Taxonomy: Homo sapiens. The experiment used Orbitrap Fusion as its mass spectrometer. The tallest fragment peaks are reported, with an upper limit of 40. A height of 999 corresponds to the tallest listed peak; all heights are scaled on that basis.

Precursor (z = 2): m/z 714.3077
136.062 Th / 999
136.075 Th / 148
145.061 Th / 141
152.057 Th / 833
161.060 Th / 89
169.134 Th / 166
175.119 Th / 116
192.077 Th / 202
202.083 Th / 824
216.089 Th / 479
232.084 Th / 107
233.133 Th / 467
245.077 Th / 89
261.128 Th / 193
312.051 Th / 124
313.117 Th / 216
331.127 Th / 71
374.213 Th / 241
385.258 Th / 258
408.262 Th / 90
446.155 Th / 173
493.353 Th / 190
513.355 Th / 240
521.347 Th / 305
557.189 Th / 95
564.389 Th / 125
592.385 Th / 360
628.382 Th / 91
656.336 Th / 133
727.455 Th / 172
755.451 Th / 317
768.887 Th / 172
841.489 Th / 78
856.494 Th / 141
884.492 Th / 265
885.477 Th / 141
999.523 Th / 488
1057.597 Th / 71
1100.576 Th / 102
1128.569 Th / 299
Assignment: R(+10)GIAIAYEDEGS(ph)G, 0.99
Mods: a heavy SILAC label on R1 and phosphorylation on S12; Elemental formula: C50[13C]6H89N12[15N]4O25P; Error: +0.2 ppm; Explained intensity: 43%; Bonds covered: 7 of 12; Protein: 2-(3-amino-3-carboxypropyl)histidine synthase subunit 2 (DPH2, Q9BQC3); Protein positions: 477-489; Taxon: Homo sapiens; Precursor neutral mass: 1426.601 Da; Stretches of unproven order: R1-A4, G11-G13
Assignments:
136.075	immonium Y
145.061	y2-H3PO4
202.083	y3-H3PO4
331.127	y4-H3PO4
408.262	b4
446.155	y5-H3PO4
493.353	a5
521.347	b5
564.389	a6
592.385	b6
727.455	a7
755.451	b7
856.494	a8
884.492	b8
999.523	b9
1100.576	a10
1128.569	b10